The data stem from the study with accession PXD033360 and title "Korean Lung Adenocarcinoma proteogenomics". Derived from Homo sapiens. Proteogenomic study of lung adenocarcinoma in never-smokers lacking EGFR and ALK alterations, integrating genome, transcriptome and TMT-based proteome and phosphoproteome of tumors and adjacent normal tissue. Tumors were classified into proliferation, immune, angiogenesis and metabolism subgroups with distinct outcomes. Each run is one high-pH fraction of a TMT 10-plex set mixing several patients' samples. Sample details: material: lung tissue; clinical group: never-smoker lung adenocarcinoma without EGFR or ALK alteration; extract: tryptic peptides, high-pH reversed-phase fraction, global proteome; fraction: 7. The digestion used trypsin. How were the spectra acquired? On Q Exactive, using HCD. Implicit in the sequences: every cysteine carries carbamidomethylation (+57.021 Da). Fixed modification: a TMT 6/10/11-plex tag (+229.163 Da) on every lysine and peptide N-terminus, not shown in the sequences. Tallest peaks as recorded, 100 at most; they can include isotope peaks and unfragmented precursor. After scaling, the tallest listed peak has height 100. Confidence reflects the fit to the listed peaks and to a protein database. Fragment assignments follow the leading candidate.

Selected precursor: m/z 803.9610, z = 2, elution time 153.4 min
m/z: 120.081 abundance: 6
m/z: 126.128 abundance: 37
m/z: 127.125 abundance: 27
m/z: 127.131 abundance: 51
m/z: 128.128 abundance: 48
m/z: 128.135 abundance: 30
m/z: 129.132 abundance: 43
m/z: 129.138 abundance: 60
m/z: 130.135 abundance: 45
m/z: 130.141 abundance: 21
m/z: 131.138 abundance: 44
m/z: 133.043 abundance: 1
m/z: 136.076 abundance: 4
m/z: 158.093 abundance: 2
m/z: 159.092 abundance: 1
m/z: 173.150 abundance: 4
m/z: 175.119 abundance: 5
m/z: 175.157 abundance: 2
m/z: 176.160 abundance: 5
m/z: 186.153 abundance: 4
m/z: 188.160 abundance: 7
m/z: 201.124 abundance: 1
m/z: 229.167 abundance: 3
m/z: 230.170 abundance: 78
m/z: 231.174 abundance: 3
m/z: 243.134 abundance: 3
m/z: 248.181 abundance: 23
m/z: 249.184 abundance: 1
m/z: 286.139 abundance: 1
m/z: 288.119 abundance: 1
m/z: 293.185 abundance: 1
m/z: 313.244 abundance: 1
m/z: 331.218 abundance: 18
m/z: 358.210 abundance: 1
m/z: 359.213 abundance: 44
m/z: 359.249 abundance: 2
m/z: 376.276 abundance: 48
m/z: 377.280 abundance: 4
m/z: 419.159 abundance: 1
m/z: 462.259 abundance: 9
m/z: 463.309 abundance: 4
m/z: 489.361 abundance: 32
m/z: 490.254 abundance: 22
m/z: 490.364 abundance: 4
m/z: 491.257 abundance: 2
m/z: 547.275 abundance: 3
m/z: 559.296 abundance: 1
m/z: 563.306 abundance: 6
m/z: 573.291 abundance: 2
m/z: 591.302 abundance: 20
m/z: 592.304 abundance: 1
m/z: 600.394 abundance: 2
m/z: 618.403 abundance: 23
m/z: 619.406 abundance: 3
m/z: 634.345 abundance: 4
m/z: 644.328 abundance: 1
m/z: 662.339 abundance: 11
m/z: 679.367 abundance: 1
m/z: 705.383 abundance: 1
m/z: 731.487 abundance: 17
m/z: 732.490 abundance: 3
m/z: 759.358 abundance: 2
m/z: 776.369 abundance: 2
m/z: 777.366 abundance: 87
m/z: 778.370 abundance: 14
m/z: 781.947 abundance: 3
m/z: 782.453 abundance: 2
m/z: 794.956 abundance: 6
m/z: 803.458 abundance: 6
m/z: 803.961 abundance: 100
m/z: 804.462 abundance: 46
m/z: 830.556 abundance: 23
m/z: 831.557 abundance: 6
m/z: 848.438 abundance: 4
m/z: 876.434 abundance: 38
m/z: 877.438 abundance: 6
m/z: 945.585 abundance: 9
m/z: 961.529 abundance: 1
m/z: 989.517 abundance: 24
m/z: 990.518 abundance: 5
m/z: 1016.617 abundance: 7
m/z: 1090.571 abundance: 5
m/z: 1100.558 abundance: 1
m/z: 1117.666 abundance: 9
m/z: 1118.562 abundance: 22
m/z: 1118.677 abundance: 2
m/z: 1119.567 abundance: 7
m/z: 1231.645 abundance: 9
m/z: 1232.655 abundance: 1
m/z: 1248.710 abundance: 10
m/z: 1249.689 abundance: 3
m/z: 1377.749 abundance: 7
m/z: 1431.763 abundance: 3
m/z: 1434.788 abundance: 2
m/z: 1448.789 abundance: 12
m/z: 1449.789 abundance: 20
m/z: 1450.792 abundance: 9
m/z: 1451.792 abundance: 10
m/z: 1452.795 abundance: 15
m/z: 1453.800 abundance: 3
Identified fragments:
| m/z | ion |
|---|---|
| 376.276 | y(1) +K |
| 489.361 | y(2) +L |
| 618.403 | y(3) +E |
| 731.487 | y(4) +I |
| 830.556 | y(5) +V |
| 945.585 | y(6) +D |
| 1016.617 | y(7) +A |
| 1117.666 | y(8) +T |
| 1248.710 | y(9) +M |
| 359.213 | b(1) +E |
| 490.254 | b(2) +M |
| 591.302 | b(3) +T |
| 662.339 | b(4) +A |
| 777.366 | b(5) +D |
| 876.434 | b(6) +V |
| 989.517 | b(7) +I |
| 1118.562 | b(8) +E |
| 1231.645 | b(9) +L |
| 359.249 | y(1)-NH3 |
| 600.394 | y(3)-H2O |
| 573.291 | b(3)-H2O |
| 644.328 | b(4)-H2O |
| 759.358 | b(5)-H2O |
| 1100.558 | b(8)-H2O |
| 331.218 | a(1) |
| 462.259 | a(2) |
| 563.306 | a(3) |
| 634.345 | a(4) |
| 848.438 | a(6) |
| 961.529 | a(7) |
| 1090.571 | a(8) |
| 794.956 | parent-H2O++ |
| 803.961 | parent++ |
| 243.134 | IE internal |
| 286.139 | ADV internal |
| 288.119 | TAD internal |
| 419.159 | MTAD internal |
| 230.170 | tag ion |
| 126.128 | reporter |
| 127.125 | reporter |
| 127.131 | reporter |
| 128.128 | reporter |
| 128.135 | reporter |
| 129.132 | reporter |
| 129.138 | reporter |
| 130.135 | reporter |
| 130.141 | reporter |
| 131.138 | reporter |
| 231.174 | tag ion M+1 |
| 377.280 | y(1) M+1 |
| 490.364 | y(2) M+1 |
| 491.257 | b(2) M+1 |
| 592.304 | b(3) M+1 |
| 619.406 | y(3) M+1 |
| 732.490 | y(4) M+1 |
| 778.370 | b(5) M+1 |
| 804.462 | parent++ M+1 |
| 831.557 | y(5) M+1 |
| 877.438 | b(6) M+1 |
| 990.518 | b(7) M+1 |
| 1118.677 | y(8) M+1 |
| 1119.567 | b(8) M+1 |
| 1232.655 | b(9) M+1 |
Best match: EMTADVIELK [0.99]
Modified residues: only the fixed ones; Chemical formula: C65[13C]8H125N13[15N]2O22S; Precursor error: +1.3 ppm; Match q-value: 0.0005; Source protein: Isoleucine--tRNA ligase, mitochondrial (IARS2, Q9NSE4); Protein positions: 948-957; Stretches of unproven order: none